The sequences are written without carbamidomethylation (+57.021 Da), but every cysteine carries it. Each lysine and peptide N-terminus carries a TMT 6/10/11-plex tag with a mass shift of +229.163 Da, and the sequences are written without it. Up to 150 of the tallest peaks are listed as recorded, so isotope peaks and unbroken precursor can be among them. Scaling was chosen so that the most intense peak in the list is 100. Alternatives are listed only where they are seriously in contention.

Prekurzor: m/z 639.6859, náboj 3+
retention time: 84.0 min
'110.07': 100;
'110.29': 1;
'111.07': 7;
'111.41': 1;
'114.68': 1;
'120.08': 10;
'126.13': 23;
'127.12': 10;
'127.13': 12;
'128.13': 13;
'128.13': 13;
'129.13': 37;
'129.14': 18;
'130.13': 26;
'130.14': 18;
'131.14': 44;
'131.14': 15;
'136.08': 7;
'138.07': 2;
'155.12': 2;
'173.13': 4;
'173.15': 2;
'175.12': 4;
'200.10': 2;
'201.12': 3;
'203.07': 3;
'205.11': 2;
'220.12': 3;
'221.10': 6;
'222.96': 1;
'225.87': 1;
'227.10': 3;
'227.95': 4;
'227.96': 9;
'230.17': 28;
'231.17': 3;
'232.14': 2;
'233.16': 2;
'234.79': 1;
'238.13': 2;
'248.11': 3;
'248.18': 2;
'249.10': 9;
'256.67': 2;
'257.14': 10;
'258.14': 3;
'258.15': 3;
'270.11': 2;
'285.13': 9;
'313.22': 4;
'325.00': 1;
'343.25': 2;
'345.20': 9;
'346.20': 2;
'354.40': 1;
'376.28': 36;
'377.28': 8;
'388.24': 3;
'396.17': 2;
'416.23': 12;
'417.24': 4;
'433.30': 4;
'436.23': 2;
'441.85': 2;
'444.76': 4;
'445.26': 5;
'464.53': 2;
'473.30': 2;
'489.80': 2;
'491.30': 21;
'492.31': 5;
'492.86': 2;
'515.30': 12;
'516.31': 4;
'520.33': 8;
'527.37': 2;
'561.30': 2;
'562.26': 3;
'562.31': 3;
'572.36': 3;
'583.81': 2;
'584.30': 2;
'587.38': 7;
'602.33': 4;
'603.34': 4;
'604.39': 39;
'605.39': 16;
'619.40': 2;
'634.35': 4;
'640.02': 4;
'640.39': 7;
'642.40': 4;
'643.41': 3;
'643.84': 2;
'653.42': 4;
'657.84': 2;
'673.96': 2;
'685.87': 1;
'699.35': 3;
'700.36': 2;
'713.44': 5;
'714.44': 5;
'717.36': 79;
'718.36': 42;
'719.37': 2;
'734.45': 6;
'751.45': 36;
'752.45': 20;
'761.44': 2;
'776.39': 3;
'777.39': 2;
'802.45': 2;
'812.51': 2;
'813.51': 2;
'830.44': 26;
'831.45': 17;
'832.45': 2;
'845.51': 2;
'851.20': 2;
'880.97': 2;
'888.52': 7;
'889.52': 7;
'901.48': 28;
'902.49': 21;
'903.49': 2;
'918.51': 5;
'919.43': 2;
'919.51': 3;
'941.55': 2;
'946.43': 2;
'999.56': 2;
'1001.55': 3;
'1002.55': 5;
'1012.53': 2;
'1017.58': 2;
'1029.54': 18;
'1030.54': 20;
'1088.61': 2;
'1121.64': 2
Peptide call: DAVSDLAQHFLDK (near certain, 99%)
Mods: only the fixed ones; Elemental formula: C80[13C]8H139N19[15N]2O26; Mass error: -2.6 ppm; Bond coverage: 12 of 12; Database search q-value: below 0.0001; Species: Drosophila melanogaster; Measured neutral mass: 1916.036 Da
What each peak is: 376.28: y1, 491.30: y2, 604.39: y3, 751.45: y4, 888.52: y5, 444.76: y5^2, 345.20: b1, 416.23: b2, 515.30: b3, 602.33: b4, 717.36: b5, 830.44: b6, 901.48: b7, 1029.54: b8, 583.81: b9^2, 699.35: b5-18, 388.24: a2, 802.45: a6, 1001.55: a8, 200.10: internal AQ, 203.07: internal SD, 257.14: internal HF-28, 258.14: internal AVS, 285.13: internal HF, 110.07: Imm-H, 120.08: Imm-F, 230.17: cleaved tag, 126.13: reporter, 127.12: reporter, 127.13: reporter, 128.13: reporter, 128.13: reporter, 129.13: reporter, 129.14: reporter, 130.13: reporter, 130.14: reporter, 131.14: reporter, 131.14: reporter, 111.07: Imm-H isotope, 231.17: cleaved tag isotope, 346.20: b1 isotope, 377.28: y1 isotope, 417.24: b2 isotope, 492.31: y2 isotope, 516.31: b3 isotope, 584.30: b9^2 isotope, 603.34: b4 isotope, 605.39: y3 isotope, 700.36: b5-18 isotope, 718.36: b5 isotope, 719.37: b5 2nd isotope, 752.45: y4 isotope, 831.45: b6 isotope, 832.45: b6 2nd isotope, 889.52: y5 isotope, 902.49: b7 isotope, 903.49: b7 2nd isotope, 1030.54: b8 isotope

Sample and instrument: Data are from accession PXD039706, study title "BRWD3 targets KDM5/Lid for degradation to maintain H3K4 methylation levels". Organism of origin: Drosophila melanogaster. The digestion used trypsin. MS instrument: Orbitrap Fusion | fragmentation: HCD.